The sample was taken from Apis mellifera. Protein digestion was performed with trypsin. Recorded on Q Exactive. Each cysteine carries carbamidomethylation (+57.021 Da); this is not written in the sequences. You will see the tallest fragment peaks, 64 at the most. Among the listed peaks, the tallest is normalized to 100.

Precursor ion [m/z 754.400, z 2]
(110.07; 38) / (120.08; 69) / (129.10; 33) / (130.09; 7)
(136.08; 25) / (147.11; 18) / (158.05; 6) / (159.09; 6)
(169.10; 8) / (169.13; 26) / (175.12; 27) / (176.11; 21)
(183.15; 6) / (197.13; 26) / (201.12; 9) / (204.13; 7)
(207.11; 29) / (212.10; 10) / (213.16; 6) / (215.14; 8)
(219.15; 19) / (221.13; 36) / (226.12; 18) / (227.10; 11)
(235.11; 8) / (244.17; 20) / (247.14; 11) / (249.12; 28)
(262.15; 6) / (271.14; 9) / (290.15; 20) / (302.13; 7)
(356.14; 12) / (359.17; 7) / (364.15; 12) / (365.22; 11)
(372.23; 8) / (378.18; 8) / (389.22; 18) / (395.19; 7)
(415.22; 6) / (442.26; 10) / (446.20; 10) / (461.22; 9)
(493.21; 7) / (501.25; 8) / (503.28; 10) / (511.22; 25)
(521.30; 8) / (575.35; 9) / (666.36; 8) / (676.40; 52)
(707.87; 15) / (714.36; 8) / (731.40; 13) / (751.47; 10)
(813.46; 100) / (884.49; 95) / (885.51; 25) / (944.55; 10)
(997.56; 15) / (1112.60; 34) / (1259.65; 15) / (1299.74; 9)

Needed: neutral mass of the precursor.
The calculation (m/z − 1.00728) × 2 returns 1506.785 Da.

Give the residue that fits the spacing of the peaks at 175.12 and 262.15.
A difference of 87.03 is observed; it matches serine (S), residue mass 87.03.

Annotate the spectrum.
{"813.46": "y7", "884.49": "y8", "120.08": "Imm-F", "676.40": "y6", "110.07": "Imm-H", "221.13": "a2", "1112.60": "y10", "249.12": "b2", "175.12": "y1", "511.22": "b4", "1259.65": "y11", "364.15": "int. TFD", "575.35": "y5", "201.12": "int. SL", "378.18": "b3-H2O", "493.21": "b4-H2O", "262.15": "y2"}

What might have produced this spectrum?
  FTFDIAHTSLLSR (99%)

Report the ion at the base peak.
Assignment for m/z 813.46: y7, i.e. the last 7 residues (HTSLLSR), charge 1+.

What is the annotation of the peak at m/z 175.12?
At m/z 175.12 the ion is y1, which denotes the last residue (R), charge 1+.